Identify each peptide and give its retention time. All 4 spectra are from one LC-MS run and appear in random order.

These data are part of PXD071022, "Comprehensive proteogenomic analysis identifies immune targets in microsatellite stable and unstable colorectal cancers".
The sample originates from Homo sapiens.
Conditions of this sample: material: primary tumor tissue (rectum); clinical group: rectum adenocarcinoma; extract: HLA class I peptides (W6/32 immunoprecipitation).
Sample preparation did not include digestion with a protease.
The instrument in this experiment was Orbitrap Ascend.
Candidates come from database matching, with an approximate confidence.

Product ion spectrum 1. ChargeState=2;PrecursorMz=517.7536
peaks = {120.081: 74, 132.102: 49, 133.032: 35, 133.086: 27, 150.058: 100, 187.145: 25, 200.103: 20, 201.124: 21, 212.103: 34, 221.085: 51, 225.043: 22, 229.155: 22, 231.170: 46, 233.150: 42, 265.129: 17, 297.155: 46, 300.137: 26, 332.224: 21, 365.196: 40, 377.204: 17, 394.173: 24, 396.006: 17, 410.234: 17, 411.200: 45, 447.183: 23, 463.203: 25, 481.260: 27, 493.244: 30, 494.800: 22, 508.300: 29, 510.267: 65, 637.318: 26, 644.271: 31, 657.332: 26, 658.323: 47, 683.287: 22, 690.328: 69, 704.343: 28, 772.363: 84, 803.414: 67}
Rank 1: NPAQVFDLM, probability 0.99
Ions assigned: immonium F at 120.081, y1 at 150.058, b2 at 212.103, b3-18 at 265.129, internal PAQ at 297.155, b4-17 at 394.173, b4 at 411.200, b5-17 at 493.244, b5 at 510.267, b6 at 657.332, internal PAQVFD at 658.323, b7 at 772.363
Recorded at 110.1 min

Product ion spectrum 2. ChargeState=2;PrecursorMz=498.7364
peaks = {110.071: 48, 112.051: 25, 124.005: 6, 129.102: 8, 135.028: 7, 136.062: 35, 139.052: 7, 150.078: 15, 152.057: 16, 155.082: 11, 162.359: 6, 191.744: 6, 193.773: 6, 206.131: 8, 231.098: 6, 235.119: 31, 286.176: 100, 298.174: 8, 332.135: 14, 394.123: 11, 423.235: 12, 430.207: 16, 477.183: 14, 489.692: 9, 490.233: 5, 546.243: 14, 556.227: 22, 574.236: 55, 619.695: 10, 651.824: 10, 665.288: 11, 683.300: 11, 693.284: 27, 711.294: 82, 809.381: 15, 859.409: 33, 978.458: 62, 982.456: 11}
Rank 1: HPDSHHPGL, probability 0.99
Ions assigned: immonium H at 110.071, internal PG at 155.082, b2 at 235.119, y3 at 286.176, b3-18 at 332.135, y4 at 423.235, y8(2+) at 430.207, internal DSHH at 477.183, a5 at 546.243, b5-18 at 556.227, b5 at 574.236, a6 at 683.300, b6-18 at 693.284, b6 at 711.294, y8 at 859.409
Recorded at 16.7 min

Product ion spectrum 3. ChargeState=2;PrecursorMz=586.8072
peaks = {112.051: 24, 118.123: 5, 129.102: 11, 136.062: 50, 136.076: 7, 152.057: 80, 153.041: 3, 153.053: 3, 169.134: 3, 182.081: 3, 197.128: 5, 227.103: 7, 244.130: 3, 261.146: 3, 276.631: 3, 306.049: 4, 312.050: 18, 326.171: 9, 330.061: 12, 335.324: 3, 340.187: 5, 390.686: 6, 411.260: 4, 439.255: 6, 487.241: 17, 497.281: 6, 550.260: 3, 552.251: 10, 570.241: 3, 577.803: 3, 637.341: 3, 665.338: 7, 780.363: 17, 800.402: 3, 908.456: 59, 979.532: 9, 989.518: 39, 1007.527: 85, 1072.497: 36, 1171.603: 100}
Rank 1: REEHIDKVF, probability 0.99
Ions assigned: b4(2+) at 276.631, b6(2+) at 390.686, b4 at 552.251, precursor-18(2+) at 577.803, a5 at 637.341, b5 at 665.338, b6 at 780.363, b7 at 908.456, a8 at 979.532, b8-18 at 989.518, b8 at 1007.527
Recorded at 42.3 min

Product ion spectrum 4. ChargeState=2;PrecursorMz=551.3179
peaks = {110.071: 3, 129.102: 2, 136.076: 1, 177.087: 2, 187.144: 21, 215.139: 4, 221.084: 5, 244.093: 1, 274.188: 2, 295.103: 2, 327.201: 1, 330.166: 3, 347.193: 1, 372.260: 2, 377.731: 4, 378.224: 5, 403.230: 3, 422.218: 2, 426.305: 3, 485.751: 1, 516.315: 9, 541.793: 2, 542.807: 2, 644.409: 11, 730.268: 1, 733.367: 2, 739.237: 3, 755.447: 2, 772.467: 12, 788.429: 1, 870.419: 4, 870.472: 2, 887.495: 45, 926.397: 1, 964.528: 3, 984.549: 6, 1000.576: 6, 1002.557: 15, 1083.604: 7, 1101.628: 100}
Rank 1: TLDQKIERV, probability 0.99
Ions assigned: a2 at 187.144, b2 at 215.139, internal DQ at 244.093, y2 at 274.188, b3 at 330.166, y6-18(2+) at 377.731, y6-17(2+) at 378.224, y3 at 403.230, y4 at 516.315, precursor-17(2+) at 542.807, y5 at 644.409, y6-17 at 755.447, y6 at 772.467, y7-17 at 870.472, y7 at 887.495, b8 at 984.549, y8 at 1000.576, precursor at 1101.628
Recorded at 40.4 min